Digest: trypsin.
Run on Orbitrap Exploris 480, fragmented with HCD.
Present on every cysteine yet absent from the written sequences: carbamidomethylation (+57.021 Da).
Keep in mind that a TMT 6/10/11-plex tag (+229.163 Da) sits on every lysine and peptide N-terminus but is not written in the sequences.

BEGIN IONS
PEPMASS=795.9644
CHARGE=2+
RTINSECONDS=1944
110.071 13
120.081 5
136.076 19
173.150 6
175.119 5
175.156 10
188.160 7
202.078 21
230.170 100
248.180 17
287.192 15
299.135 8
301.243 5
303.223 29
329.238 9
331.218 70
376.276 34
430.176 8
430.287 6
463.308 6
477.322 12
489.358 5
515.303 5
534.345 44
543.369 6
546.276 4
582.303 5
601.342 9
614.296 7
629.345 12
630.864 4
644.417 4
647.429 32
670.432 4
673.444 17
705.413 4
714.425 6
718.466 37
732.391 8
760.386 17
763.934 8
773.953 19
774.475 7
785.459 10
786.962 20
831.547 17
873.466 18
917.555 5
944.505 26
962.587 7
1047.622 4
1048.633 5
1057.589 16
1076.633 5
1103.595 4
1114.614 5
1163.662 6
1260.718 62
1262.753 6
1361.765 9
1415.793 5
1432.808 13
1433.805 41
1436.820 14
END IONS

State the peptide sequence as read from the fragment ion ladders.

The precursor at m/z 795.9644, charge 2+, has a neutral mass of 1589.914 Da.

Starting from water plus a proton (19.018), the y series reads from the C-terminus:
y1 376.276: +357.258 = K(+229.16)
y2 477.322: +101.046 = T
y3 534.345: +57.023 = G
y4 647.429: +113.084 = L/I
y5 718.466: +71.037 = A
y6 831.547: +113.081 = L/I
y7 962.587: +131.040 = M
y8 1076.633: +114.046 = N
y9 1163.662: +87.029 = S
y10 1260.718: +97.056 = P
What is left from the last y ion to MH+: 330.20 = T with the terminal +229.16

b series, read from the N-terminus, starting from a proton (1.007):
b1 331.218: +330.211 = T with the terminal +229.16
b3 515.303: +184.085 = a gap that could be P + S
b4 629.345: +114.042 = N
b5 760.386: +131.041 = M
b6 873.466: +113.080 = L/I
b7 944.505: +71.039 = A
b8 1057.589: +113.084 = L/I
b9 1114.614: +57.025 = G
Remainder from the last b ion to MH+ minus water: 458.30 = a gap that could be K(+229.16) + T

The peptide comes out as TPSNMLALGTK, calculated mass 1589.922 Da. Note that the steps do not separate L from I.

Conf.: very high
Ions assigned: 376.276 y1; 477.322 y2; 534.345 y3; 647.429 y4; 718.466 y5; 831.547 y6; 962.587 y7; 1076.633 y8; 1163.662 y9; 1260.718 y10; 630.864 y10(2+); 331.218 b1; 515.303 b3; 629.345 b4; 760.386 b5; 873.466 b6; 944.505 b7; 1057.589 b8; 1114.614 b9; 303.223 a1; 732.391 a5; 786.962 precursor-H2O(2+); 299.135 int(PSN); 430.176 int(PSNM); 614.296 int(PSNMLA); 230.170 tag ion